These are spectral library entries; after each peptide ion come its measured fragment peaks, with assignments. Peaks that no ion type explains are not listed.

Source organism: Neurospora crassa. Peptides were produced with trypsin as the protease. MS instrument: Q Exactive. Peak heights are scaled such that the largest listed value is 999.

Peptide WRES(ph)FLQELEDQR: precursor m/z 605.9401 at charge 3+
101.072 250 imm Q
102.055 182 imm E
112.087 121 imm R-NH3
120.081 469 imm F
157.109 81 y1-H2O
158.093 84 y1-NH3
159.092 205 imm W
175.119 516 y1
286.150 155 y2-NH3
303.178 999 y2
322.153 69 y5-NH3 2+
326.164 79 b2-NH3
330.667 83 y5 2+
418.208 159 y3
541.251 185 b4-H3PO4
547.247 226 y4
660.329 400 y5
688.322 458 b5-H3PO4
771.369 75 y6-H2O
789.372 242 y6
801.404 125 b6-H3PO4
900.402 118 y7-NH3
917.438 75 y7
Estimated probability: 99%

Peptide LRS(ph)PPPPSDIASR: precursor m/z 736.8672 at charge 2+
112.088 114 imm R-NH3
175.119 528 y1
253.166 317 b2-NH3
270.192 228 b2
339.214 960 b3-H3PO4
420.166 131 b3-NH3
437.190 283 b3
446.274 538 y4
687.880 940 prec-H3PO4 2+
842.441 155 y8
929.486 111 b9-H3PO4
939.493 122 y9
1036.543 999 y10
1105.559 137 y11-H3PO4
Estimated probability: 99%